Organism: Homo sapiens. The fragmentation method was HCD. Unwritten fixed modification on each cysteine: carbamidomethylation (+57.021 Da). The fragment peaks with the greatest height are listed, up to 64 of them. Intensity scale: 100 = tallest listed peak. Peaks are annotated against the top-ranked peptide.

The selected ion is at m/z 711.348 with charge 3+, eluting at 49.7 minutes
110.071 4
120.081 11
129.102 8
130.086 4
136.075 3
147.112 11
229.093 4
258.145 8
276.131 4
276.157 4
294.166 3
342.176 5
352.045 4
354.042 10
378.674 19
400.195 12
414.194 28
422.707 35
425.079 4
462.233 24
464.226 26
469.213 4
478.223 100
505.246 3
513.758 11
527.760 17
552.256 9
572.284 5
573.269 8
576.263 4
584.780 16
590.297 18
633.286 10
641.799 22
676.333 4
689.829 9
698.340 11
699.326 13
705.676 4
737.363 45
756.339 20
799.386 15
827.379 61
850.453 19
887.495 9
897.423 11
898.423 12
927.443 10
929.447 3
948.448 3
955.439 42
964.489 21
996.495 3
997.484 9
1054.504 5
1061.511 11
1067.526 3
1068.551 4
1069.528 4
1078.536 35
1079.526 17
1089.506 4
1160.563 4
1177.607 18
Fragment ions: 147.112 -> y1 +K | 276.157 -> y2 +E | 462.233 -> y3 +W | 590.297 -> y4 +Q | 737.363 -> y5 +F | 850.453 -> y6 +L | 964.489 -> y7 +N | 1078.536 -> y8 +N | 1177.607 -> y9 +V | 294.166 -> b2 +HR | 552.256 -> b4 +EE | 699.326 -> b5 +F | 756.339 -> b6 +G | 378.674 -> b6 2+ | 827.379 -> b7 +A | 414.194 -> b7 2+ | 955.439 -> b8 +Q | 478.223 -> b8 2+ | 1054.504 -> b9 +V | 527.760 -> b9 2+ | 584.780 -> b10 2+ +N | 641.799 -> b11 2+ +N | 698.340 -> b12 2+ +L | 129.102 -> y1-H2O | 130.086 -> y1-NH3 | 258.145 -> y2-H2O | 572.284 -> y4-H2O | 573.269 -> y4-NH3 | 1061.511 -> y8-NH3 | 1160.563 -> y9-NH3 | 469.213 -> b8-H2O 2+ | 576.263 -> b10-NH3 2+ | 633.286 -> b11-NH3 2+ | 689.829 -> b12-NH3 2+ | 799.386 -> a7 | 927.443 -> a8 | 705.676 -> precursor-NH3 3+ | 229.093 -> internal NN | 342.176 -> internal QVN | 110.071 -> H immonium | 120.081 -> F immonium
Putative peptide: HREEFGAQVNNLFQWEK
Posterior probability: 0.99
Monoisotopic mass: 2131.0235 Da
Explained intensity: 78%
Backbone bonds with an ion: 14 of 16
Source protein: Protein FAM221B (FAM221B, A6H8Z2)
Position in protein: 222-238
Protein's organism: Homo sapiens
Order not fixed by the main ion series: H1-R2